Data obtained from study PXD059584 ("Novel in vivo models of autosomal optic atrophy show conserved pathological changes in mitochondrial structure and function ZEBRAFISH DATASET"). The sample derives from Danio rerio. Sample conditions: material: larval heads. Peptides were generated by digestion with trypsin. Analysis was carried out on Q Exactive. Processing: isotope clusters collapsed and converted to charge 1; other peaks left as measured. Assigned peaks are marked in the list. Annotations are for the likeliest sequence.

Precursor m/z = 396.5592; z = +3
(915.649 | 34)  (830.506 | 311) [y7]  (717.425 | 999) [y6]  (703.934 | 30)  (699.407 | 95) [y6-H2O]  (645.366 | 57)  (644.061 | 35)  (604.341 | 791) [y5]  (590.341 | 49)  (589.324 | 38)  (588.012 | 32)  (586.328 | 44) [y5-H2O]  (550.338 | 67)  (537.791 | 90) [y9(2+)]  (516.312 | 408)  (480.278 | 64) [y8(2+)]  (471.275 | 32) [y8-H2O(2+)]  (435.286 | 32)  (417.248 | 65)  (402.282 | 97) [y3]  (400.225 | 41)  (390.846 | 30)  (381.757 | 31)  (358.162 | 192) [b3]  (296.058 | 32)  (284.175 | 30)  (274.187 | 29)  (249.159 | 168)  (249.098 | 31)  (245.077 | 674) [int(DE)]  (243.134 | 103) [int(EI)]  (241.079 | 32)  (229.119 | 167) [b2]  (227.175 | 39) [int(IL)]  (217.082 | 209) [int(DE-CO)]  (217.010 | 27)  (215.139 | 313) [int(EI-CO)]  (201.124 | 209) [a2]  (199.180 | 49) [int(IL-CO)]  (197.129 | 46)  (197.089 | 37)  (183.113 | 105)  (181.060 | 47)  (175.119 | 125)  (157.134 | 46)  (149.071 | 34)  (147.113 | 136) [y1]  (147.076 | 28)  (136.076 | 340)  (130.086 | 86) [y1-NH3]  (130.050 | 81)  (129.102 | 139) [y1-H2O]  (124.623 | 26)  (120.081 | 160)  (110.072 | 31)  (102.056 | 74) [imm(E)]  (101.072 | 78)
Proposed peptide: LDEILSDRVK
Conf.: 99%
Error: +0.0 ppm
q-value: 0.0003
Taxon: Danio rerio
Precursor neutral mass: 1186.656 Da
Stretches of unproven order: S6-D7, R8-V9